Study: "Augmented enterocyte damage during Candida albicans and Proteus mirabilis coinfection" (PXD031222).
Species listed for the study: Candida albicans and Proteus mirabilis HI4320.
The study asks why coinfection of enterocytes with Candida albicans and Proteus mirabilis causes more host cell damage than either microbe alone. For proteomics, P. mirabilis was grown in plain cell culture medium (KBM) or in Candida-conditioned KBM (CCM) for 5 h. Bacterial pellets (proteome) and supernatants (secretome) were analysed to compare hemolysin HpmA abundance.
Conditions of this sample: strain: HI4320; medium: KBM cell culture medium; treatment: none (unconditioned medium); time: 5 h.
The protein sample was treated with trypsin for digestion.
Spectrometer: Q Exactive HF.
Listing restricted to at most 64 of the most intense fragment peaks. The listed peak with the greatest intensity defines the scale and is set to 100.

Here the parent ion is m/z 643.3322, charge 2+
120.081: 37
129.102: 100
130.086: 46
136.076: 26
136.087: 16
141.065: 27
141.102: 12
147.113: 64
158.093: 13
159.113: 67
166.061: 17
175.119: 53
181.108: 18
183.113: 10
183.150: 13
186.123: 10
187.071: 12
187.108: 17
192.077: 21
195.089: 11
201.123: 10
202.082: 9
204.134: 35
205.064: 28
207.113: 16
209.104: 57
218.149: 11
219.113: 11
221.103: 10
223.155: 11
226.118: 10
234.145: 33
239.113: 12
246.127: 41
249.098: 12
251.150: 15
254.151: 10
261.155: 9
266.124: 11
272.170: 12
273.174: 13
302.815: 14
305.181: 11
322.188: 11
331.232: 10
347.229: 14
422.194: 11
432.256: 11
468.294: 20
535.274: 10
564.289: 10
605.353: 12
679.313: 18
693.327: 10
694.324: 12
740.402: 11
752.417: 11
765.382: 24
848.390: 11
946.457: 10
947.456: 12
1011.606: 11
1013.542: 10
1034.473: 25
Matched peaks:
ion	m/z
y1-H2O+	129.102
y1-NH3+	130.086
y1+	147.113
a2+	181.108
b2+	209.104
y2+	234.145
b3+	266.124
y3+	347.229
b7+	679.313
Proposed sequence: AHGGENIM[Oxidation]IISK
Reliability: very strong, 99%
Modified residues: oxidation on M8
Precursor error: +0.2 ppm
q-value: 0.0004
Source protein: Pyruvate kinase (pykF, B4EWN5)
Protein positions: 209-220
Species: Proteus mirabilis
Precursor neutral mass: 1284.650 Da